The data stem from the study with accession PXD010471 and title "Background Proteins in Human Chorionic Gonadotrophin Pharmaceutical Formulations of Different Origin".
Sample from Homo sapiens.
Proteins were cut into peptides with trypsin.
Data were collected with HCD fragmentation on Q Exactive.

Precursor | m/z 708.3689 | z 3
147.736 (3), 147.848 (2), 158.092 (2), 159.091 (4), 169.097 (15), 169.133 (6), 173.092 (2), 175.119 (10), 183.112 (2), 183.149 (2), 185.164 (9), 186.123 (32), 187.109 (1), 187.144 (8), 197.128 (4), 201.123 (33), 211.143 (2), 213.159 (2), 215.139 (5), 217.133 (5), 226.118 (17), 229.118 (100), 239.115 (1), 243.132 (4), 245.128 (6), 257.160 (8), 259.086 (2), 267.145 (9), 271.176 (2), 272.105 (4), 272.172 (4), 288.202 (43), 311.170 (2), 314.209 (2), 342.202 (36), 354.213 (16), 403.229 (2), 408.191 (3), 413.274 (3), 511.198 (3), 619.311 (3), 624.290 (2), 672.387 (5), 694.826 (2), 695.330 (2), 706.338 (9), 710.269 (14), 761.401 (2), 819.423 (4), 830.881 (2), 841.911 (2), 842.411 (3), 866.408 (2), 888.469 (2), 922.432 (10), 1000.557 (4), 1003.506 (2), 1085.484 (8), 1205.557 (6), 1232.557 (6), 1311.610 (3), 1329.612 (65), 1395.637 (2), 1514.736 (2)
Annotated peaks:
158.092	y1-NH3
169.097	internal PA
169.133	internal VP-CO
175.119	y1
185.164	internal LV-CO
186.123	internal GK
197.128	internal VP
201.123	a2
213.159	internal LV
215.139	internal EL-CO
217.133	internal PF-CO
226.118	internal PAG
229.118	b2
243.132	internal EL
245.128	internal PF
257.160	internal AGK
271.176	y2-NH3
288.202	y2
314.209	a3
342.202	b3
354.213	internal PAGK
403.229	y3
408.191	internal PFY
511.198	internal PFYC
619.311	y5
706.338	y6
819.423	y7
841.911	y15^2
842.411	y15^2 isotope
922.432	y8
1003.506	y18-H2O^2
1085.484	y9
1232.557	y10
1311.610	y11-H2O
1329.612	y11
1514.736	y13
Sequence: VELVPAGKPFYCLSSEDLR, 0.99
Modifications: none | Elemental formula: C96H151N23O29S | Theoretical neutral mass: 2122.0769 Da | Precursor error: +3.8 ppm | Explained intensity: 83% | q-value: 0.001 | Observed mass: 2122.085 Da | Residues whose order the peaks leave open: V1-E2, P5-A6, G7-K8, S15-E16